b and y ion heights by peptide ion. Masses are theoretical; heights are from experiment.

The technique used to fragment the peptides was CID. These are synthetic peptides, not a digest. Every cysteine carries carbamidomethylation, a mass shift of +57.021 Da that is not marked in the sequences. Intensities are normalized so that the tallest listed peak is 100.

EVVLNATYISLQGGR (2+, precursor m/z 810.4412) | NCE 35
229.118|1(b2) 232.140|1(y2) 289.162|13(y3)
328.187|7(b3) 417.220|21(y4) 441.271|5(b4)
530.305|24(y5) 533.288|1(y10++) 555.314|5(b5)
590.309|1(y11++) 617.337|100(y6) 626.351|10(b6)
646.852|2(y12++) 696.386|9(y13++) 727.398|7(b7)
730.421|60(y7) 890.462|14(b8) 893.484|42(y8)
994.532|50(y9) 1003.546|27(b9) 1065.569|28(y10)
1090.578|8(b10) 1179.612|32(y11) 1203.662|4(b11)
1292.696|14(y12) 1331.721|9(b12) 1388.742|2(b13)
1391.764|3(y13) 1445.763|1(b14) 1490.833|1(y14)

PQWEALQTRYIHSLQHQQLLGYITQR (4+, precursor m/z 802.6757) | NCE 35
226.119|1(b2) 259.158|1(y4++) 303.178|1(y2)
369.201|1(y6++) 404.225|4(y3) 412.198|3(b3)
452.918|1(y11+++) 482.285|1(y8++) 495.604|1(y12+++)
508.597|1(b12+++) 517.309|6(y4) 533.298|1(y13+++)
537.607|1(b13+++) 541.241|3(b4) 546.314|1(y9++)
555.788|2(b9++) 575.302|2(b14+++) 607.995|2(y15+++)
610.343|4(y10++) 612.278|2(b5) 617.988|1(b15+++)
637.320|5(b10++) 645.690|2(y16+++) 663.674|3(b16+++)
678.873|7(y11++) 680.373|10(y5) 693.862|5(b11++)
700.045|1(y17+++) 725.362|4(b6) 737.394|33(y6)
749.047|38(b18+++) 762.391|6(b12++) 786.742|26(b19+++)
805.907|1(b13++) 824.436|14(b20+++) 828.447|6(y20+++)
842.960|5(y14++) 843.443|15(b21+++) 850.478|19(y7)
853.420|5(b7) 862.449|2(b14++) 866.142|10(y21+++)
889.821|12(y22+++) 911.490|5(y15++) 926.479|6(b15++)
932.835|14(y23+++) 963.562|10(y8) 968.032|2(y16++)
969.175|3(b24+++) 994.861|100(y24+++) 995.008|100(b16++)
1037.548|20(y25+++) 1049.563|4(y17++) 1059.037|4(b17++)
1091.621|10(y9) 1110.569|2(b9) 1178.138|1(y19++)
1179.609|2(b19++) 1219.679|4(y10) 1264.661|1(b21++)
1273.632|1(b10) 1298.709|1(y21++) 1356.738|1(y11)
1386.716|2(b11) 1398.749|1(y23++) 1402.735|1(b23++)
1484.797|1(y12) 1523.775|1(b12) 1597.881|1(y13)
1684.913|1(y14) 1723.891|1(b14)

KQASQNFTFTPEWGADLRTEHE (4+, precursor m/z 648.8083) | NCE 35
208.119|1(b4++) 224.442|1(y5+++) 257.161|1(b2)
258.108|1(y4++) 262.136|1(y6+++) 272.148|1(b5++)
285.119|1(y2) 300.479|1(y7+++) 324.158|1(y8+++)
328.198|2(b3) 329.169|3(b6++) 336.159|1(y5++)
343.165|1(y9+++) 392.701|20(y6++) 402.704|15(b7++)
405.191|1(y10+++) 414.162|1(y3) 415.230|2(b4)
448.206|1(y11+++) 450.215|1(y7++) 453.227|14(b8++)
480.557|32(y12+++) 514.239|14(y13+++) 514.244|14(y9++)
515.210|4(y4) 526.762|6(b9++) 543.289|6(b5)
563.262|13(y14+++) 577.285|20(b10++) 596.944|14(y15+++)
607.283|6(y10++) 657.331|10(b6) 671.311|1(y5)
683.982|3(y17+++) 690.333|2(b12++) 693.341|1(b18+++)
720.331|57(y12++) 726.668|2(y18+++) 727.024|2(b19+++)
770.038|2(b20+++) 770.855|51(y13++) 779.357|9(y20+++)
783.373|5(b13++) 784.395|5(y6) 804.400|13(b7)
844.389|94(y14++) 847.402|2(b15++) 894.913|100(y15++)
899.422|27(y7) 904.916|1(b16++) 905.448|8(b8)
961.458|1(b17++) 968.447|6(y16++) 970.459|1(y8)
1025.469|3(y17++) 1027.480|1(y9) 1039.508|1(b18++)
1052.516|2(b9) 1089.498|1(y18++) 1133.014|1(y19++)
1153.564|3(b10) 1154.553|1(b20++) 1168.533|1(y20++)
1213.560|1(y10) 1232.562|1(y21++) 1250.616|1(b11)
1342.602|1(y11) 1439.655|1(y12) 1540.703|1(y13)
1622.760|1(b14)

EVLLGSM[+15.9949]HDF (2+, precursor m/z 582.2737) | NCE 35
166.086|4(y1) 229.118|29(b2) 281.113|4(y2)
326.623|3(y5++) 342.202|48(b3) 355.134|1(y6++)
411.676|48(y7++) 418.172|15(y3) 442.221|11(b8++)
455.286|44(b4) 468.218|100(y8++) 499.734|84(b9++)
512.308|9(b5) 517.752|14(y9++) 565.208|78(y4)

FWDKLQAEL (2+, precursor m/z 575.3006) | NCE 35
261.145|6(y2) 289.142|3(b4++) 332.182|15(y3)
334.155|46(b2) 351.213|1(y6++) 408.727|1(y7++)
409.713|2(b6++) 445.232|9(b7++) 449.182|12(b3)
460.240|9(y4) 501.766|28(y8++) 509.753|100(b8++)
577.277|1(b4) 690.361|12(b5) 701.419|10(y6)
816.446|92(y7) 818.420|51(b6) 889.457|34(b7)
1002.525|6(y8) 1018.499|22(b8)

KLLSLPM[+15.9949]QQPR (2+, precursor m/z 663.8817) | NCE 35
242.186|3(b2) 272.172|5(y2) 278.197|1(b5++)
338.166|3(y5++) 355.270|7(b3) 386.692|6(y6++)
400.230|2(y3) 400.241|2(b7++) 442.302|5(b4)
443.234|3(y7++) 464.270|1(b8++) 486.750|1(y8++)
528.289|4(y4) 528.299|4(b9++) 543.292|3(y9++)
555.386|38(b5) 599.834|9(y10++) 652.439|1(b6)
675.324|2(y5) 772.377|100(y6) 799.475|1(b7)
885.461|15(y7) 927.533|1(b8) 972.493|31(y8)
1055.592|5(b9) 1085.577|21(y9) 1152.645|1(b10)
1198.661|8(y10)

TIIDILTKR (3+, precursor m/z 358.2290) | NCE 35
152.111|1(y2++) 175.119|1(y1) 202.634|1(y3++)
215.139|11(b2) 259.176|1(y4++) 303.214|1(y2)
315.719|5(y5++) 328.223|1(b3) 373.232|2(y6++)
404.262|1(y3) 429.774|100(y7++) 443.250|1(b4)
486.316|2(y8++) 517.346|1(y4) 556.334|1(b5)
630.430|1(y5) 669.418|1(b6) 745.457|1(y6)